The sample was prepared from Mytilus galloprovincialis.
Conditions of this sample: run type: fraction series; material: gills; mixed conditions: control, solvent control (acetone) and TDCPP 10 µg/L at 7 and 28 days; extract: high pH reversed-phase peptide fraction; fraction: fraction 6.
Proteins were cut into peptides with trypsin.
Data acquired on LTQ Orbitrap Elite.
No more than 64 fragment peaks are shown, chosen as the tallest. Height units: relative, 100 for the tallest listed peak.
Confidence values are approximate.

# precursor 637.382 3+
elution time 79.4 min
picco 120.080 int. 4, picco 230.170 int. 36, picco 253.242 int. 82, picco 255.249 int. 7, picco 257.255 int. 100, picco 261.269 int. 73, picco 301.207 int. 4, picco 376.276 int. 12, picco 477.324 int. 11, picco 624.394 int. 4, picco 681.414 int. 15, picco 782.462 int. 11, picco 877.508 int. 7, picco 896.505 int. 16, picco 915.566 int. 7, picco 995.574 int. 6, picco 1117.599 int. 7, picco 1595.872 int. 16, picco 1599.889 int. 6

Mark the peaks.
* 376.28 = y(1) +K(+229.16)
* 477.32 = y(2) +T
* 624.39 = y(3) +F
* 681.41 = y(4) +G
* 782.46 = y(5) +T
* 896.51 = y(6) +N
* 995.57 = y(7) +V
* 301.21 = b(1) +(+229.16)-A
* 915.57 = b(4) +K(+229.16)EQ
* 120.08 = imm(F)
* 230.17 = cleaved tag

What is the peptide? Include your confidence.
(+229.16)-AK(+229.16)EQVNTGFTK(+229.16) (confidence 0.99)

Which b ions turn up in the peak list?
b1 and b4.

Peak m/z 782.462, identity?
The ion y(5) accounts for m/z 782.462: the last 5 residues (TGFTK), charge 1+.

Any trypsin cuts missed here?
The sequence shows 1: after K2.